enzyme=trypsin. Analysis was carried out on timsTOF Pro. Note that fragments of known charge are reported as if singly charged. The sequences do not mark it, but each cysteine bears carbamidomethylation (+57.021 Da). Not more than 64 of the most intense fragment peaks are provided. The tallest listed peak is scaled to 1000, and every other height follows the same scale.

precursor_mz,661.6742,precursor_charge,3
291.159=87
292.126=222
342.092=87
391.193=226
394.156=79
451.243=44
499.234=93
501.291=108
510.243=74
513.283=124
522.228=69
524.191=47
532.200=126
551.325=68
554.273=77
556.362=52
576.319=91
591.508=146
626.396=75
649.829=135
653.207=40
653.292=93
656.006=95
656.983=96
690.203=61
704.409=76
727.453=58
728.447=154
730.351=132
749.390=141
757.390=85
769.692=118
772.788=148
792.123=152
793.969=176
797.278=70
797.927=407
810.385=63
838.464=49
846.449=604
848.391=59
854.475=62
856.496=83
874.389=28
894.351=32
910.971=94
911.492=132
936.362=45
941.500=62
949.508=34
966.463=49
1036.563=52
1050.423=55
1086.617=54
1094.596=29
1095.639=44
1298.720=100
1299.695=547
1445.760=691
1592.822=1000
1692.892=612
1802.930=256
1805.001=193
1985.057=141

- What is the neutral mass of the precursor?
  Computed: 1982.001 Da. Method: (m/z − 1.00728) × 3.

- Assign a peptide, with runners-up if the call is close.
  YQVFFFGTHETALLGPR
Assignment confidence: 0.99

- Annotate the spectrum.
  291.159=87 [unassigned]
292.126=222 [b2]
342.092=87 [unassigned]
391.193=226 [b3]
394.156=79 [unassigned]
451.243=44 [unassigned]
499.234=93 [internal-FFFG]
501.291=108 [unassigned]
510.243=74 [unassigned]
513.283=124 [unassigned]
522.228=69 [unassigned]
524.191=47 [unassigned]
532.200=126 [unassigned]
551.325=68 [unassigned]
554.273=77 [unassigned]
556.362=52 [unassigned]
576.319=91 [y11^2+]
591.508=146 [unassigned]
626.396=75 [y6]
649.829=135 [unassigned]
653.207=40 [unassigned]
653.292=93 [unassigned]
656.006=95 [precursor-NH3^3+]
656.983=96 [unassigned]
690.203=61 [unassigned]
704.409=76 [unassigned]
727.453=58 [y7]
728.447=154 [unassigned]
730.351=132 [unassigned]
749.390=141 [unassigned]
757.390=85 [unassigned]
769.692=118 [unassigned]
772.788=148 [unassigned]
792.123=152 [unassigned]
793.969=176 [unassigned]
797.278=70 [unassigned]
797.927=407 [unassigned]
810.385=63 [unassigned]
838.464=49 [y8-H2O]
846.449=604 [y15^2+]
848.391=59 [unassigned]
854.475=62 [unassigned]
856.496=83 [y8]
874.389=28 [unassigned]
894.351=32 [unassigned]
910.971=94 [unassigned]
911.492=132 [unassigned]
936.362=45 [unassigned]
941.500=62 [unassigned]
949.508=34 [unassigned]
966.463=49 [unassigned]
1036.563=52 [unassigned]
1050.423=55 [unassigned]
1086.617=54 [unassigned]
1094.596=29 [y10]
1095.639=44 [unassigned]
1298.720=100 [unassigned]
1299.695=547 [unassigned]
1445.760=691 [y13]
1592.822=1000 [y14]
1692.892=612 [unassigned]
1802.930=256 [y16-NH3]
1805.001=193 [unassigned]
1985.057=141 [unassigned]

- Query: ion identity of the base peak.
  m/z 1592.822 is labelled y14, which refers to the last 14 residues (FFFGTHETALLGPR), charge 1+.

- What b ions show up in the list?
  b2 and b3.

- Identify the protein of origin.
  HDGF like 1 (Hdgfl1, Q2VPR5), residues 38 to 54.

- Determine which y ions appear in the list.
  y6, y7, y8, y10, y11, y13, y14 and y15.